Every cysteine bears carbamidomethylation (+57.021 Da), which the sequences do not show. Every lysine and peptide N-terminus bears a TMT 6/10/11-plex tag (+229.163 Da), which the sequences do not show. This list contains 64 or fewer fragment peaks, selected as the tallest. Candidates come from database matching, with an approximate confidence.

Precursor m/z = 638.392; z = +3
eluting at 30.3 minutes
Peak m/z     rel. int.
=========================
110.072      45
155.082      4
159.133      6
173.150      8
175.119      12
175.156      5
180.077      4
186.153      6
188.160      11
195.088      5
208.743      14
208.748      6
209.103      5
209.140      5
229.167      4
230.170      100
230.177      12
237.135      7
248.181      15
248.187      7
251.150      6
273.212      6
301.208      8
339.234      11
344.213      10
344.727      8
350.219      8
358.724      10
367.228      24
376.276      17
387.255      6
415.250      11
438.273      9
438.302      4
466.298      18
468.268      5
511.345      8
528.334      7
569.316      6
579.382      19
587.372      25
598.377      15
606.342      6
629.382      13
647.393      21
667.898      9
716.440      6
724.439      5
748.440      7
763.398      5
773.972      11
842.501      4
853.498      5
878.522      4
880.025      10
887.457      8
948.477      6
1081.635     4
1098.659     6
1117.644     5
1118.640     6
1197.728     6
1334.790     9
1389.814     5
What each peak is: {"376.28": "y1 +K", "587.37": "y3 +PN", "1098.66": "y7", "1197.73": "y8 +V", "1334.79": "y9 +H", "667.90": "y9^2+", "724.44": "y10^2+ +L", "773.97": "y11^2+ +V", "367.23": "b1 +H", "466.30": "b2 +V", "579.38": "b3 +L", "716.44": "b4 +H", "358.72": "b4^2+", "1081.64": "y7-NH3", "339.23": "a1", "438.30": "a2", "350.22": "internal VLH", "110.07": "imm(H)", "230.17": "tag ion"}
Putative IDs:
- HVLHVQLNRPNK	0.99
Modifications: only the fixed ones
Calculated monoisotopic mass: 1912.1525 Da
Matched intensity: 50%
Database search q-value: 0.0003
Protein match: Delta(3,5)-Delta(2,4)-dienoyl-CoA isomerase, mitochondrial (ECH1, Q13011)
Organism: Homo sapiens

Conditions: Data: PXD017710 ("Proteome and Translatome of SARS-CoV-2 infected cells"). The specimen is from Homo sapiens. The sample: run type: fraction series; material: cells; fraction: 8. Enzyme: trypsin. Spectra were acquired by HCD fragmentation; the instrument was Q Exactive HF.